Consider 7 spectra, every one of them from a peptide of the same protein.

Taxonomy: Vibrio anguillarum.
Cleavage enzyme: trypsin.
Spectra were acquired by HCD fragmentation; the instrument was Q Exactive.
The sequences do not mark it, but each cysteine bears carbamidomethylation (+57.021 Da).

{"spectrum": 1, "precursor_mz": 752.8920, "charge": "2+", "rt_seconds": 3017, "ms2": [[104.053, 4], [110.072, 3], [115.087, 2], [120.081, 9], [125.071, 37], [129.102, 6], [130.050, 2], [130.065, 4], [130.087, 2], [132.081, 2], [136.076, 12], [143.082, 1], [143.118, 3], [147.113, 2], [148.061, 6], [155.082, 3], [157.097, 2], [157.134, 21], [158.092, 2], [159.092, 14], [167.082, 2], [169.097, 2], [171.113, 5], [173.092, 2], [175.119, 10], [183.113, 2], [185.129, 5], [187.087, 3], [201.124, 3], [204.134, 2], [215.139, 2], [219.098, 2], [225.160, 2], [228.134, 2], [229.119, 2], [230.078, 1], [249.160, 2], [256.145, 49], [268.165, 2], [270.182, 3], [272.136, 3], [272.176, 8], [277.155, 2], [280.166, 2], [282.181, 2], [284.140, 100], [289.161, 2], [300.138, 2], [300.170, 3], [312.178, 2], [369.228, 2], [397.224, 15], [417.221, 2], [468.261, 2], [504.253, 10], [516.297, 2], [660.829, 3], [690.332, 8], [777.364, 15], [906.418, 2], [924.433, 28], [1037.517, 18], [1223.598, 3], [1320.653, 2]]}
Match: AIPWIFSWSQNR
Estimated confidence: 0.99
Labelled peaks: {"120.081": "immonium F", "157.134": "a2", "158.092": "y1-NH3", "159.092": "immonium W", "175.119": "y1", "185.129": "b2", "272.136": "y2-NH3", "282.181": "b3", "289.161": "y2", "397.224": "int(IPW)", "417.221": "y3", "468.261": "b4", "504.253": "y4", "660.829": "y10(2+)", "690.332": "y5", "777.364": "y6", "906.418": "y7-H2O", "924.433": "y7", "1037.517": "y8", "1223.598": "y9", "1320.653": "y10"}

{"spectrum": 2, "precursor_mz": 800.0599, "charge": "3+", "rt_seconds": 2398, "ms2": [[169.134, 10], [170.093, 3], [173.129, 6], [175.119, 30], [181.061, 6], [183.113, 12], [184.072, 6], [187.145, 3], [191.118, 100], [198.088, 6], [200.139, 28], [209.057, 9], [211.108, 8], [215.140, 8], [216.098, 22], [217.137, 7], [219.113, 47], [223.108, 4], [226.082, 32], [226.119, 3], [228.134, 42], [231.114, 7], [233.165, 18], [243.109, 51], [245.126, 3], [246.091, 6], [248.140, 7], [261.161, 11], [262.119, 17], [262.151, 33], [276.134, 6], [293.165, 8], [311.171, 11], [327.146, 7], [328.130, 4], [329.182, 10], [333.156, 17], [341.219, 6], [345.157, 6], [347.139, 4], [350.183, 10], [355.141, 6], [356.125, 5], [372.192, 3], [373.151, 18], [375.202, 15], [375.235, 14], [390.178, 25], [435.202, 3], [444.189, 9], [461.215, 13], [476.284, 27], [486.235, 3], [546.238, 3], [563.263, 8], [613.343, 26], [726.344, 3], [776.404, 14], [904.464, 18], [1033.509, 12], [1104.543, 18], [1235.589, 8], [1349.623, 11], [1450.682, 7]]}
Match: AFNQFLNLTNMAEQYHTISR
Estimated confidence: 0.99
Labelled peaks: {"175.119": "y1", "187.145": "int(LT-CO)", "191.118": "a2", "198.088": "int(TN-H2O)", "200.139": "int(LN-CO)", "215.140": "int(LT)", "216.098": "int(TN)", "219.113": "b2", "228.134": "int(LN)", "233.165": "int(FL-CO)", "243.109": "int(NQ)", "245.126": "y2-NH3", "246.091": "int(NM)", "248.140": "int(QF-CO)", "261.161": "int(FL)", "262.119": "int(FN)", "262.151": "y2", "276.134": "int(QF)", "311.171": "int(NLT-H2O)", "329.182": "int(NLT)", "333.156": "b3", "341.219": "int(LNL)", "347.139": "int(TNM)", "375.202": "int(FLN)", "375.235": "y3", "390.178": "int(FNQ)", "444.189": "b4-NH3", "461.215": "b4", "476.284": "y4", "613.343": "y5", "776.404": "y6", "904.464": "y7", "1033.509": "y8", "1104.543": "y9", "1235.589": "y10", "1349.623": "y11", "1450.682": "y12"}

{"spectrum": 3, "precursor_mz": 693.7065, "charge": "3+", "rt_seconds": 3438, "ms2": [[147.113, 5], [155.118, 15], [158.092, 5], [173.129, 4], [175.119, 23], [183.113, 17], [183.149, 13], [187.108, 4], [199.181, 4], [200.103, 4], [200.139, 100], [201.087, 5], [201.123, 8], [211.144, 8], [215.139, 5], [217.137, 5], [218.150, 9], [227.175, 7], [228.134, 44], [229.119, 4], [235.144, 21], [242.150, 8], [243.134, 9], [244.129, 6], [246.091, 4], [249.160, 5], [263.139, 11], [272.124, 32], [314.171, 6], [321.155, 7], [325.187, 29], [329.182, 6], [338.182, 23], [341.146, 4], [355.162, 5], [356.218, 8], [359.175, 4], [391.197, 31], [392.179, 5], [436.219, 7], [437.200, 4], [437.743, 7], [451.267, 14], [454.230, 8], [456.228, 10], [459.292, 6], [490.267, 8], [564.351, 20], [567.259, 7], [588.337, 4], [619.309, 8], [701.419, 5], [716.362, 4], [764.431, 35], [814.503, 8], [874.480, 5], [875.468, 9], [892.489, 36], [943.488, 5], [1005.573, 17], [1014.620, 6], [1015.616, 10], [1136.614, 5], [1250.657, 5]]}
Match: NIYVEPLNMLQAELLYR
Estimated confidence: 0.99
Labelled peaks: {"158.092": "y1-NH3", "175.119": "y1", "183.149": "int(PL-CO)", "199.181": "int(LL-CO)", "200.103": "int(QA)", "200.139": "a2", "201.087": "int(AE)", "201.123": "int(VE-CO)", "211.144": "int(PL)", "215.139": "int(EL-CO)", "227.175": "int(LL)", "228.134": "b2", "229.119": "int(VE)", "235.144": "int(YV-CO)", "242.150": "int(LQ)", "243.134": "int(EL)", "246.091": "int(NM)", "263.139": "int(YV)", "314.171": "int(AEL)", "321.155": "y2-NH3", "325.187": "int(PLN)", "338.182": "y2", "356.218": "int(ELL)", "359.175": "int(LNM)", "391.197": "b3", "392.179": "int(YVE)", "437.743": "y7-H2O(2+)", "451.267": "y3", "454.230": "int(EPLN)", "456.228": "int(PLNM)", "490.267": "b4", "564.351": "y4", "619.309": "b5", "716.362": "b6", "764.431": "y6", "874.480": "y7-H2O", "875.468": "y7-NH3", "892.489": "y7", "943.488": "b8", "1005.573": "y8", "1136.614": "y9", "1250.657": "y10"}
Apparently also in the isolation window: GDVVSILLELQAK (2+), giving y1 147.113, y2 218.150, b3 272.124, y4 459.292, y5 588.337, y6 701.419, y7 814.503, y9 1014.620

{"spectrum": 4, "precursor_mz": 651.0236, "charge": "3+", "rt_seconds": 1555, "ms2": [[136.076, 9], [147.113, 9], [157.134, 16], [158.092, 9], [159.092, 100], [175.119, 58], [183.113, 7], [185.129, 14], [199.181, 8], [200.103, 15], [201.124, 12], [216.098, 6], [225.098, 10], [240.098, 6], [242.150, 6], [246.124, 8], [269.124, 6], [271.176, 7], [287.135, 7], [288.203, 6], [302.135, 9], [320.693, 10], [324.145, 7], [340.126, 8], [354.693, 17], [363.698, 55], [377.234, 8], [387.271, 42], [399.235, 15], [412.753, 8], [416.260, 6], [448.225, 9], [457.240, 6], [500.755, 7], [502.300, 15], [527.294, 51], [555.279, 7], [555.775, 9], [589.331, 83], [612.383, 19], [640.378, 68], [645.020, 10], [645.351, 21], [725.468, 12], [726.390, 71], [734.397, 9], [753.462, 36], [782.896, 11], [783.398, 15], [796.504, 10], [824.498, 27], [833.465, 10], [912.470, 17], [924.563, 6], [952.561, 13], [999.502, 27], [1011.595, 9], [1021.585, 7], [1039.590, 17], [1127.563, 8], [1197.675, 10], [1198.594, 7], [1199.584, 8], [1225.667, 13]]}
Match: RLEQLIAQSWHSDVIR
Estimated confidence: 0.99
Labelled peaks: {"157.134": "int(IA-CO)", "158.092": "y1-NH3", "159.092": "immonium W", "175.119": "y1", "185.129": "int(IA)", "200.103": "int(AQ)", "216.098": "int(QS)", "225.098": "int(HS)", "242.150": "int(QL)", "269.124": "int(AQS-H2O)", "271.176": "y2-NH3", "287.135": "int(AQS)", "288.203": "y2", "302.135": "int(SDV)", "320.693": "b5(2+)", "324.145": "int(WH)", "340.126": "int(HSD)", "354.693": "y6-H2O(2+)", "363.698": "y6(2+)", "377.234": "b6(2+)", "387.271": "y3", "399.235": "b3", "412.753": "b7(2+)", "448.225": "y7-NH3(2+)", "502.300": "y4", "527.294": "b4", "555.279": "y9-H2O(2+)", "555.775": "y9-NH3(2+)", "589.331": "y5", "612.383": "a5", "640.378": "b5", "645.020": "p-H2O(3+)", "645.351": "p-NH3(3+)", "725.468": "a6", "726.390": "y6", "753.462": "b6", "782.896": "b13(2+)", "783.398": "b13(2+) iso1", "796.504": "a7", "824.498": "b7", "912.470": "y7", "924.563": "a8", "952.561": "b8", "999.502": "y8", "1011.595": "a9", "1021.585": "b9-H2O", "1039.590": "b9", "1127.563": "y9", "1197.675": "a10", "1198.594": "y10", "1225.667": "b10"}

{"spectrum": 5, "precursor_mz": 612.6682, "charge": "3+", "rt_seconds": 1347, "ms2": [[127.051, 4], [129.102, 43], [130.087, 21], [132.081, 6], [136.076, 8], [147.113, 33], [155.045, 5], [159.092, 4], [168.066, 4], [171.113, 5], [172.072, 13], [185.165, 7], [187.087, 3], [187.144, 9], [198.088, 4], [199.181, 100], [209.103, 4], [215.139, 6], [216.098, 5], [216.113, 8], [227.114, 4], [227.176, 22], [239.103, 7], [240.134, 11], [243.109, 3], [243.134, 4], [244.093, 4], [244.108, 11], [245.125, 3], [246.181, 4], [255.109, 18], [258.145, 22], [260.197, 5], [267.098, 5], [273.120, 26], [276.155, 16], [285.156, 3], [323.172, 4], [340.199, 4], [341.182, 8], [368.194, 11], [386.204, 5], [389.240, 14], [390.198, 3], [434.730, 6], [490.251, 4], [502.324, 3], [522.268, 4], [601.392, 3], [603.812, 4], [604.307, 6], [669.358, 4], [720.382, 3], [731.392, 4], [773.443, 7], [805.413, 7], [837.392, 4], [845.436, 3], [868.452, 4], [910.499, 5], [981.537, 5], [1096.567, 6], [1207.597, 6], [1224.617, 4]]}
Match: LLGNTIQDAHGDVILEK
Estimated confidence: 0.99
Labelled peaks: {"129.102": "y1-H2O", "130.087": "y1-NH3", "147.113": "y1", "171.113": "int(LG)", "172.072": "int(GN)", "187.144": "int(TI-CO)", "198.088": "int(NT-H2O)", "199.181": "a2", "209.103": "int(AH)", "215.139": "int(TI)", "216.098": "int(NT)", "227.176": "b2", "243.134": "int(LE)", "244.093": "int(QD)", "255.109": "int(GNT-H2O)", "258.145": "y2-H2O", "273.120": "int(GNT)", "276.155": "y2", "285.156": "int(LGN)", "386.204": "int(LGNT)", "389.240": "y3", "502.324": "y4", "601.392": "y5", "603.812": "y11-H2O(2+)", "604.307": "y11-NH3(2+)", "669.358": "y12(2+)", "773.443": "y7", "805.413": "y15(2+)", "910.499": "y8", "981.537": "y9", "1096.567": "y10", "1207.597": "y11-NH3", "1224.617": "y11"}

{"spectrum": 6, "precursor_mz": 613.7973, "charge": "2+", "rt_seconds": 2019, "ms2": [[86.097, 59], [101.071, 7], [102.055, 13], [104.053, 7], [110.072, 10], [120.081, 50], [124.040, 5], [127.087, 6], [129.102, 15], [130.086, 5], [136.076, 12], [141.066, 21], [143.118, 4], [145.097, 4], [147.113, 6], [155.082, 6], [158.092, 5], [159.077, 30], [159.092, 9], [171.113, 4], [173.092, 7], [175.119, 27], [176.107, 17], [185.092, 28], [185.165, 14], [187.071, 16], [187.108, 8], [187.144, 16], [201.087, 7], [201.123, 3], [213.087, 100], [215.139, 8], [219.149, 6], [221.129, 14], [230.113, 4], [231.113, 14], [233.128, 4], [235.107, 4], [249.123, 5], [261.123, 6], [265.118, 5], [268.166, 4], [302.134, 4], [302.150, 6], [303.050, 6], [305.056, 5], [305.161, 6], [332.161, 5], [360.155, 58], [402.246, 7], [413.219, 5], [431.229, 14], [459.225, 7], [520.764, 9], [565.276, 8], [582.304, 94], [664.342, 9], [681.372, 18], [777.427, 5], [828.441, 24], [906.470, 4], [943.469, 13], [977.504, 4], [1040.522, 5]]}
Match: GEPDFVPYFR
Estimated confidence: 0.99
Labelled peaks: {"102.055": "immonium E", "120.081": "immonium F", "136.076": "immonium Y", "158.092": "y1-NH3", "159.077": "a2", "175.119": "y1", "187.071": "b2", "305.161": "y2-NH3", "360.155": "int(PDF)", "459.225": "int(PDFV)", "520.764": "y8(2+)", "565.276": "y4-NH3", "582.304": "y4", "664.342": "y5-NH3", "681.372": "y5", "828.441": "y6", "943.469": "y7", "1040.522": "y8"}

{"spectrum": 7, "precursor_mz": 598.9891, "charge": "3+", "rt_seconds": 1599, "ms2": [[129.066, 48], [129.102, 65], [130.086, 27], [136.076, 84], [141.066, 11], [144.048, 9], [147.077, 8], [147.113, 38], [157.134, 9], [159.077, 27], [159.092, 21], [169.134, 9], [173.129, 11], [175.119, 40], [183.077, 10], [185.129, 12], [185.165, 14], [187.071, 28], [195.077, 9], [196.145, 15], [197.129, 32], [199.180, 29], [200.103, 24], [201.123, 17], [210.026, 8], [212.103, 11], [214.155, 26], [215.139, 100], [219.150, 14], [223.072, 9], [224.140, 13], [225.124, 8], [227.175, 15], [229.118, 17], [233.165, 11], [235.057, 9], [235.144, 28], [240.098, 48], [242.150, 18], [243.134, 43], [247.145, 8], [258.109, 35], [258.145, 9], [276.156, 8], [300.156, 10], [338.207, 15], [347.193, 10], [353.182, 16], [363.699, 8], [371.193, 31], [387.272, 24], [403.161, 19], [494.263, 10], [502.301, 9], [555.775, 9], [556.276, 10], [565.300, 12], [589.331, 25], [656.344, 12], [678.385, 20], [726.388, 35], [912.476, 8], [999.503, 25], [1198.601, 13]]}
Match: LEQLIAQSWHSDVIR
Estimated confidence: 0.99
Labelled peaks: {"159.092": "immonium W", "175.119": "y1", "215.139": "a2", "225.124": "b2-H2O", "243.134": "b2", "353.182": "b3-H2O", "363.699": "y6(2+)", "371.193": "b3", "387.272": "y3", "502.301": "y4", "555.775": "y9-NH3(2+)", "556.276": "y9-NH3(2+) iso1", "589.331": "y5", "656.344": "y11(2+)", "726.388": "y6", "912.476": "y7", "999.503": "y8", "1198.601": "y10"}

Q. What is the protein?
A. Phosphoenolpyruvate carboxylase (ppc, A0AAW4BCB9).

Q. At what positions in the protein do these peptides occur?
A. LLGNTIQDAHGDVILEK (18-34), AFNQFLNLTNMAEQYHTISR (74-93), RLEQLIAQSWHSDVIR (177-192), LEQLIAQSWHSDVIR (178-192), GEPDFVPYFR (672-681), AIPWIFSWSQNR (712-723), NIYVEPLNMLQAELLYR (831-847).

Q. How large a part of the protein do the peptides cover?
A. 10% (92 of 877 residues).